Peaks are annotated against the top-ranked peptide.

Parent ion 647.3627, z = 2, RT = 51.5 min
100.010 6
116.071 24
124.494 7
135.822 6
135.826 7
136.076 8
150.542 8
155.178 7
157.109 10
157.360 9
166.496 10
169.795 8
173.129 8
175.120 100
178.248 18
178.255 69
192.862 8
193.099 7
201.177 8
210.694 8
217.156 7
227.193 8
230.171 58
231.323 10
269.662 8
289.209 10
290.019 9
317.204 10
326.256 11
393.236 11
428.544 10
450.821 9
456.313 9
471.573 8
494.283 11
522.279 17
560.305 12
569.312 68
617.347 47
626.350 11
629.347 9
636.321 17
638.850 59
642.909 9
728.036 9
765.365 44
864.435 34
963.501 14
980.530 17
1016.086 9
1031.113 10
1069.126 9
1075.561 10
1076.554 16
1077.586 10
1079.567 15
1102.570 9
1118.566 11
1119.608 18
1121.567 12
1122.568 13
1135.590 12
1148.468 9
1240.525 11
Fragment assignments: 175.120: y1+ +R, 393.236: b1+ +[+229.1629]-Y, 522.279: b2+ +E, 636.321: b3+ +N, 765.365: b4+ +E, 864.435: b5+ +V, 963.501: b6+ +V, 1119.608: b7+ +R, 560.305: b7++, 157.109: y1-H2O+, 1102.570: b7-NH3+, 494.283: a2+, 638.850: precursor-NH3++, 136.076: Imm-Y, 230.171: intact tag
Leading candidate: [+229.1629]-YENEVVRR
Conf.: very strong
Other candidates: none found
Elemental formula: C53[13C]4H93N16[15N]O17; Error: +5.3 ppm; Share of listed intensity explained: 40%; From protein: Large ribosomal subunit protein uL6 (rplF, B8G1Y1); Location: 164-171; Taxon: Desulfitobacterium hafniense; Neutral mass: 1292.711 Da; Residues the ladder does not order: none

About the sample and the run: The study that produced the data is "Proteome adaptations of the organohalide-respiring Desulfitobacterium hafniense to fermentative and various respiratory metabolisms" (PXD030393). Source species: Desulfitobacterium hafniense DCB-2. Recorded for this sample: strain: DCB-2; material: cells; extract: OFF-Gel peptide fraction; fraction: 08. Digestion enzyme: trypsin. The fragmentation method was HCD, and the measurements were made on Orbitrap Fusion Lumos.